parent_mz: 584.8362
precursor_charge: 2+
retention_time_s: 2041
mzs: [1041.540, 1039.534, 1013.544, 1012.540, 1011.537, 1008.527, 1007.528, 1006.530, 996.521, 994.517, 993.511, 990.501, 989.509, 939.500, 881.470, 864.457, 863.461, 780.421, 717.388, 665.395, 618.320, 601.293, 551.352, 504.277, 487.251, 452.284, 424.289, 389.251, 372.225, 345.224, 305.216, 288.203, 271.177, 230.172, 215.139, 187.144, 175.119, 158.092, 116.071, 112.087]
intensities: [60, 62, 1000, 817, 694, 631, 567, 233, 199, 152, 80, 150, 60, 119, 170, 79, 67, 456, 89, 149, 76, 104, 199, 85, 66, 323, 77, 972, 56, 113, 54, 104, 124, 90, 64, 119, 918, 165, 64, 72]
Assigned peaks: [(175.12, "y1+"), (288.20, "y2+"), (389.25, "y3+"), (504.28, "y4+"), (618.32, "y5+"), (717.39, "y6+"), (452.28, "b1+"), (551.35, "b2+"), (665.40, "b3+"), (780.42, "b4+"), (881.47, "b5+"), (158.09, "y1-NH3+"), (271.18, "y2-NH3+"), (372.23, "y3-NH3+"), (487.25, "y4-NH3+"), (601.29, "y5-NH3+"), (863.46, "b5-H2O+"), (424.29, "a1+"), (187.14, "int(TL-CO)"), (215.14, "int(TL)"), (112.09, "imm. R-NH3"), (305.22, "whole tag")]
ID: [TMTpro]-FVNDTLR
Estimated confidence: secure, 99%
Competing matches: n/a
Modifications: a TMTpro tag on the N-terminus; Mass error: +0.5 ppm; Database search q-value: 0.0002; Protein match: Spliceosome-associated protein CWC15 homolog (CWC15, Q9P013); Measured neutral mass: 1167.658 Da; Order taken from the database: none

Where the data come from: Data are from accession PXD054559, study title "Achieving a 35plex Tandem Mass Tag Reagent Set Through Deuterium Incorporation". Sampled organism(s): Homo sapiens. Conditions of this sample: material: cells. The digest was prepared with trypsin. The fragmentation method was HCD.